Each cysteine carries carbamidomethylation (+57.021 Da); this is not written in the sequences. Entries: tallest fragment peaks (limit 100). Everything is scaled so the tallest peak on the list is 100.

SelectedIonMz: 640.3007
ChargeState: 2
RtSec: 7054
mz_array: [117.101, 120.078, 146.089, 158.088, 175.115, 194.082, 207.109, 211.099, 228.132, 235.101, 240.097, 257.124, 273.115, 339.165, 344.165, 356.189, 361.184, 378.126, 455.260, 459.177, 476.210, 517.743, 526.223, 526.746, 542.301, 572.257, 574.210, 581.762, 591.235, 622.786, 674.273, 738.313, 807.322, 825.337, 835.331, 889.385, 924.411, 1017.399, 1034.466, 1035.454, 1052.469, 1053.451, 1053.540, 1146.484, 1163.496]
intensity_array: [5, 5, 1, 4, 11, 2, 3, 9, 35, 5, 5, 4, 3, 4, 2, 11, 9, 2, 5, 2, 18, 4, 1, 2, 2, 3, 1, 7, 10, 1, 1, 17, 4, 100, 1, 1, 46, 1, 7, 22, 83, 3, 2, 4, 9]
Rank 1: VQQVSFDDADR
P(correct): 99%
Mods: none; Chemical formula: C53H82N16O21; Mass error: +2.2 ppm; Intensity explained: 85%; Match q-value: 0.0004
Annotated peaks: 361.184: y(3); 476.210: y(4); 591.235: y(5); 738.313: y(6); 825.337: y(7); 924.411: y(8); 1052.469: y(9); 526.746: y(9)^2+; 228.132: b(2); 356.189: b(3); 455.260: b(4); 542.301: b(5); 273.115: y(2)-17; 459.177: y(4)-17; 574.210: y(5)-17; 807.322: y(7)-18; 1034.466: y(9)-18; 1035.454: y(9)-17; 1163.496: y(10)-17; 581.762: y(10)-18^2+; 339.165: b(3)-17; 257.124: QQ internal; 120.078: Imm-F

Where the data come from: Sample: Arabidopsis thaliana. Experimental condition: material: seedlings, GFP immunoprecipitate; extract: anti-GFP co-immunoprecipitation. Protein cleavage by trypsin. Instrument for these spectra: TripleTOF 5600.